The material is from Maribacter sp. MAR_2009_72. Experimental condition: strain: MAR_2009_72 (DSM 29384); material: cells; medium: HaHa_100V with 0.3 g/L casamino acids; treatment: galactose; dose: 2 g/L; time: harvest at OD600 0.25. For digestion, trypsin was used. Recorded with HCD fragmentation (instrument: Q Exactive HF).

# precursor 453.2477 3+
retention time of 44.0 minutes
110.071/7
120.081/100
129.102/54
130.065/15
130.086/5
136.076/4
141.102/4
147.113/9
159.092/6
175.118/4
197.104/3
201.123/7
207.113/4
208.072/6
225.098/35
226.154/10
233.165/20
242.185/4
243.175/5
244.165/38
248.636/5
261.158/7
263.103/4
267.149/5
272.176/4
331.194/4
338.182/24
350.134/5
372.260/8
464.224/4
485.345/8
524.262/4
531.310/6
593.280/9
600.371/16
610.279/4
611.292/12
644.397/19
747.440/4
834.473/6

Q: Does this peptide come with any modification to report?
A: No, none.

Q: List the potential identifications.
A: SHIWSFDLKPK
Assignment confidence: 99%
Runners-up: n/a

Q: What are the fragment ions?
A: H immonium (110.071), F immonium (120.081), y1-H2O (129.102), y1-NH3 (130.086), y1 (147.113), W immonium (159.092), a2 (197.104), b2 (225.098), y2-H2O (226.154), internal LK (242.185), y4++ (243.175), y2 (244.165), internal FD (263.103), b3 (338.182), internal SFD (350.134), y3 (372.260), y4 (485.345), b4 (524.262), b5-H2O (593.280), y5 (600.371), b5 (611.292), y6 (747.440), y7 (834.473)

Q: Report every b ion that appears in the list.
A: b2, b3, b4 and b5.

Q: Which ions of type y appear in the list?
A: y1, y2, y3, y4, y5, y6 and y7.

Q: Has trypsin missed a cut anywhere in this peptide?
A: No missed sites.